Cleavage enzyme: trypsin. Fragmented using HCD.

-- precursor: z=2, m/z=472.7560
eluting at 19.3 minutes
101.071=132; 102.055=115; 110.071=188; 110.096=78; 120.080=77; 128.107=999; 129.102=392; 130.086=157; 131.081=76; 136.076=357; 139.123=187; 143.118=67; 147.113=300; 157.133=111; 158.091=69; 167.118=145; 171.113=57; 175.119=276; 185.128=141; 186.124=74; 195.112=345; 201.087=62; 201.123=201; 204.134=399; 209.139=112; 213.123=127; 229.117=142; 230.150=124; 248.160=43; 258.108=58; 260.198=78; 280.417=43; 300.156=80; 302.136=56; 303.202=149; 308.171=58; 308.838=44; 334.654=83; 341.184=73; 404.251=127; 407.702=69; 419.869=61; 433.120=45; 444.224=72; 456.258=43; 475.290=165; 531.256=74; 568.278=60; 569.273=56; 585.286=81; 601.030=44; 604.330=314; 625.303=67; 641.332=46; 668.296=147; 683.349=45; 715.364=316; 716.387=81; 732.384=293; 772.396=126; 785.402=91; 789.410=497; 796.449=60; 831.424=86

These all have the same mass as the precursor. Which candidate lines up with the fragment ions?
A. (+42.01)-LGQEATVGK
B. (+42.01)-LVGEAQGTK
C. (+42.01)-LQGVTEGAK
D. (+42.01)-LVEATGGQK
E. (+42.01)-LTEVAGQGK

(A)
The number of matched b and y ions is 10 for A, 3 for B, 4 for C, 3 for D and 4 for E.

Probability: 0.99
Peak assignments:
- 101.07: immonium Q
- 102.06: immonium E
- 128.11: a1+
- 129.10: y1-H2O+
- 130.09: y1-NH3+
- 147.11: y1+
- 185.13: a2+
- 186.12: y2-H2O+
- 195.11: b2-H2O+
- 201.09: internal-EA
- 201.12: internal-TV
- 204.13: y2+
- 213.12: b2+
- 258.11: internal-QE
- 302.14: internal-EAT
- 303.20: y3+
- 341.18: b3+
- 404.25: y4+
- 475.29: y5+
- 604.33: y6+
- 715.36: y7-NH3+
- 732.38: y7+
- 789.41: y8+